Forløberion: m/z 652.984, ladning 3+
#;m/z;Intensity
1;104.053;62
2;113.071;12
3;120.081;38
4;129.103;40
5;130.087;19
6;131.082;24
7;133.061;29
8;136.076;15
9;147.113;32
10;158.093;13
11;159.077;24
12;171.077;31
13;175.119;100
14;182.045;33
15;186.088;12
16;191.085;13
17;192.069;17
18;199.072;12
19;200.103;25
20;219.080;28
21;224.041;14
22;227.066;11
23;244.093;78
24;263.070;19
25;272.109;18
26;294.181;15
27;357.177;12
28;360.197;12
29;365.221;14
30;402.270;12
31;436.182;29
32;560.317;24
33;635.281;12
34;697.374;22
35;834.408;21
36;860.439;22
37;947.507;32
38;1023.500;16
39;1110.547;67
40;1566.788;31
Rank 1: ASMTGTGQLPKFEEDAFK
Confidence in the match: 0.90
Modified residues: none; Chemical formula: C86H133N21O29S; Monoisotopic mass: 1955.9299 Da; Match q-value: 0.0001; Source protein: Serine--tRNA ligase (serS, P37464); Measured neutral mass: 1955.930 Da; Stretches of unproven order: A1-S2, G5-L9, P10-D15
Annotated peaks:
104.053  Imm-M
120.081  Imm-F
129.103  y1-H2O
130.087  y1-NH3
131.082  a2
147.113  y1
159.077  b2
272.109  b3-H2O
294.181  y2
365.221  y3
834.408  y15++
1110.547  y9
1566.788  y14

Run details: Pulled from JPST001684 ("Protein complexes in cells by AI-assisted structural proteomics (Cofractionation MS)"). Organism of origin: Bacillus subtilis subsp. subtilis str. 168. The digesting enzyme was trypsin. Tandem mass spectra were obtained on Q Exactive.